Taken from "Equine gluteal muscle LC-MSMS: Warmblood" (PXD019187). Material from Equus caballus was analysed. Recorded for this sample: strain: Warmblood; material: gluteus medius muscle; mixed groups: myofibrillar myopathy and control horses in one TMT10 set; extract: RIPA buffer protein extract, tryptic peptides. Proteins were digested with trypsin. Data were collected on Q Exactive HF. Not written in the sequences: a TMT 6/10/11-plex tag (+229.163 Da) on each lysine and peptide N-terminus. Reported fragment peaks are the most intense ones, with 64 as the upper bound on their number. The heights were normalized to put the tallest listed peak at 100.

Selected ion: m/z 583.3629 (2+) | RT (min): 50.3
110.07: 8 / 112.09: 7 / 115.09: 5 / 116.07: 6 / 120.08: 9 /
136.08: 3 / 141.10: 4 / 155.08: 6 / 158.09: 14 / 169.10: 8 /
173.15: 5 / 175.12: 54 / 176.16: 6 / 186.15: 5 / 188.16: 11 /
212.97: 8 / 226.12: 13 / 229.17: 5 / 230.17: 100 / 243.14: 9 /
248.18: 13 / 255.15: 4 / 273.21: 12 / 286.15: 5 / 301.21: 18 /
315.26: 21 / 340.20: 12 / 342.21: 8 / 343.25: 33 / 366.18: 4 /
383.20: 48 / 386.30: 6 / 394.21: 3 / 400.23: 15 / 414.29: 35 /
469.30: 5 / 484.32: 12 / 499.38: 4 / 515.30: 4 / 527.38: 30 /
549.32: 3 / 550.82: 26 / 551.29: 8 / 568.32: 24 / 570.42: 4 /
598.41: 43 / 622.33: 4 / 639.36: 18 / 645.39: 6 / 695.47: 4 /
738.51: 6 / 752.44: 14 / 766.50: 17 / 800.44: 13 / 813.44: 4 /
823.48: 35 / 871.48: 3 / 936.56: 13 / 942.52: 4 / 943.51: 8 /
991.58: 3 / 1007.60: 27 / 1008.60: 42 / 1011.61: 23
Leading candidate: LALAPAPGAR (prob. 99%)
PTMs: only the fixed ones; Molecular formula: C50[13C]4H93N14[15N]O13; Matched intensity: 63%; Bonds covered: 7 of 9; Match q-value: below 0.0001; Precursor neutral mass: 1164.711 Da; Residues the ladder does not order: P7-A9
Matched peaks:
tag ion	230.17
y1	175.12
y4-NH3	383.20
b4	598.41
b2	414.29
y9	823.48
b1	343.25
b3	527.38
y6	568.32
a1	315.26
y7	639.36
b6	766.50
y4	400.23
y8	752.44
y1-NH3	158.09
int(APG)	226.12
y6-NH3	551.29
int(AP)	169.10
Imm-R-NH3	112.09
int(PG)	155.08
a2	386.30
a6	738.51
y3-NH3	286.15
y7-NH3	622.33
a3	499.38
b5	695.47
int(AP-CO)	141.10
a4	570.42
int(PAPGA)	394.21